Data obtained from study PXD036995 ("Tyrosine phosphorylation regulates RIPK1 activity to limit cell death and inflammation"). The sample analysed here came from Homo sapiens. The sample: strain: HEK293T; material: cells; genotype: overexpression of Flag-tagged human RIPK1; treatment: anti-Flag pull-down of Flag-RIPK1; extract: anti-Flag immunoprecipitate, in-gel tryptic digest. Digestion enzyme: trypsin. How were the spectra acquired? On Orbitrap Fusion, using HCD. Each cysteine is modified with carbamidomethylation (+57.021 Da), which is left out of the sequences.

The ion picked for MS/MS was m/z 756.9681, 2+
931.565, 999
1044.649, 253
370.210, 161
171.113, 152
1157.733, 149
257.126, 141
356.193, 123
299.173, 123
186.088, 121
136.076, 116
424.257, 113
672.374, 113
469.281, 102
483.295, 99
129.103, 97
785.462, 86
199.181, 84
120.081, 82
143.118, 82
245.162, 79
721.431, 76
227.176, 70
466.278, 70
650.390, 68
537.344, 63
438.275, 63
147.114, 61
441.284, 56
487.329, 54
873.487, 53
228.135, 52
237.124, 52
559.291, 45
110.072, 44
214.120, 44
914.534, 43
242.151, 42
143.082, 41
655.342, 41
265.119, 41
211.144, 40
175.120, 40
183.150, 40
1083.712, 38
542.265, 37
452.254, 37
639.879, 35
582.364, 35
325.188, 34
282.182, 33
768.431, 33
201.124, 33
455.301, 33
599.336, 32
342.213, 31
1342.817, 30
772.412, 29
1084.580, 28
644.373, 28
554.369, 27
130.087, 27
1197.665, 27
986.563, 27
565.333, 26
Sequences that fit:
1. VAGQLLPLAYNLLK: firm
Elemental formula: C72H121N17O18; Precursor mass error: +9.3 ppm; Cleavages seen: 9 of 13; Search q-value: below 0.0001; Measured neutral mass: 1511.922 Da; Order taken from the database: V1-A2, P7-L8, N11-L13
Fragment annotation:
* 129.103 = y(1)-H2O
* 130.087 = y(1)-NH3
* 136.076 = immonium Y
* 143.118 = a(2)
* 147.114 = y(1)
* 171.113 = b(2)
* 183.150 = LP-CO internal
* 186.088 = GQ internal
* 199.181 = LL-CO internal
* 211.144 = LP internal
* 227.176 = LL internal
* 228.135 = b(3)
* 242.151 = QL internal
* 257.126 = AGQ internal
* 282.182 = PLA internal
* 299.173 = GQL internal
* 356.193 = b(4)
* 370.210 = AGQL internal
* 441.284 = a(5)
* 452.254 = b(5)-NH3
* 469.281 = b(5)
* 487.329 = y(4)
* 554.369 = a(6)
* 559.291 = PLAYN internal
* 565.333 = b(6)-NH3
* 582.364 = b(6)
* 650.390 = y(5)
* 672.374 = PLAYNL internal
* 721.431 = y(6)
* 914.534 = y(8)-NH3
* 931.565 = y(8)
* 1044.649 = y(9)
* 1157.733 = y(10)
* 1342.817 = y(12)